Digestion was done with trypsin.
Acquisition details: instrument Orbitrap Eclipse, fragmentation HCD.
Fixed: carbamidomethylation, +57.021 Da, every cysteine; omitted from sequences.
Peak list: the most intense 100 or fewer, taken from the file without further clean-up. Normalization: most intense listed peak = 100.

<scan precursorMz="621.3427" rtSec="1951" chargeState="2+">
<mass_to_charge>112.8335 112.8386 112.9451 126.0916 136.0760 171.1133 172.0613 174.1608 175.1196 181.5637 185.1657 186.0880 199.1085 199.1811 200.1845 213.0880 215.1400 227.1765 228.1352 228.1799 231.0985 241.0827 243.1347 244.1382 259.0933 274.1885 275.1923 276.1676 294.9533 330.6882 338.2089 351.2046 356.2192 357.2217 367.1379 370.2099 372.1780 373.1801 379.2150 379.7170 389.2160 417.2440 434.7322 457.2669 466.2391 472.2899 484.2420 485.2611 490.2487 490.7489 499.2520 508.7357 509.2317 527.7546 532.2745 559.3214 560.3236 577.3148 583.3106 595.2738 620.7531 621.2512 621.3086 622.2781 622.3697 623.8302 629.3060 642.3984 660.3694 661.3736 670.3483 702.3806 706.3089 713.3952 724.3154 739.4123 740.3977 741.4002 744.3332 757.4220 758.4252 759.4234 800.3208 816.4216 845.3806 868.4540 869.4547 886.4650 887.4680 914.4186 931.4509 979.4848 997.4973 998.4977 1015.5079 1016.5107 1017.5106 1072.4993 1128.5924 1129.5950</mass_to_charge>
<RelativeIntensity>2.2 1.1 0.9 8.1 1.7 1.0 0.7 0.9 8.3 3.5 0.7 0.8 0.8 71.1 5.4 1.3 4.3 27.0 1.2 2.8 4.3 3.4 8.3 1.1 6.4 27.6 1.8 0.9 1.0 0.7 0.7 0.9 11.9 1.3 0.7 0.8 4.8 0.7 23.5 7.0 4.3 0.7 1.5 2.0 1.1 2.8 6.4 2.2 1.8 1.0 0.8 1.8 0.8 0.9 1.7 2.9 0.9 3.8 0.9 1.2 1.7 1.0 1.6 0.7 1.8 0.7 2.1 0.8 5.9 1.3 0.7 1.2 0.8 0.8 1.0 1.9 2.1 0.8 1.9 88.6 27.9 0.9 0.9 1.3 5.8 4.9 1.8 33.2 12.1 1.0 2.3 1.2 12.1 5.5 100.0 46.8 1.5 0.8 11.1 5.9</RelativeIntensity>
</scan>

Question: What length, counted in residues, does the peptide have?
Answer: The peptide has 10 residues.

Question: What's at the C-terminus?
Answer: R, that is, arginine.

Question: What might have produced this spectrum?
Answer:
#1 IIEEPTK(+42.01)DVR | very high, 99%

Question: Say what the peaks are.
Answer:
126.09  imm(K(ac)-NH3)
171.11  int. PT-CO
175.12  y1
199.11  int. PT
199.18  a2
200.18  a2 isotope
215.14  int. IE-CO
227.18  b2
228.18  b2 isotope
231.10  int. EE-CO
241.08  int. EE-H2O
243.13  int. IE
244.14  int. IE isotope
259.09  int. EE
274.19  y2
275.19  y2 isotope
330.69  y5 2+
338.21  b3-H2O
356.22  b3
357.22  b3 isotope
370.21  y6-H2O 2+
372.18  int. IEE
373.18  int. IEE isotope
379.22  y6 2+
379.72  y6 2+ isotope
389.22  y3
434.73  y7-H2O 2+
457.27  a4
484.24  int. PTK(+42.01)D
485.26  b4
499.25  y8-H2O 2+
559.32  y4
560.32  y4 isotope
583.31  int. PTK(+42.01)DV
660.37  y5
661.37  y5 isotope
739.41  y6-H2O
740.40  y6-NH3
741.40  y6-NH3 isotope
757.42  y6
758.43  y6 isotope
759.42  y6 2nd isotope
868.45  y7-H2O
869.45  y7-H2O isotope
886.47  y7
887.47  y7 isotope
997.50  y8-H2O
998.50  y8-H2O isotope
1015.51  y8
1016.51  y8 isotope
1017.51  y8 2nd isotope
1128.59  y9
1129.60  y9 isotope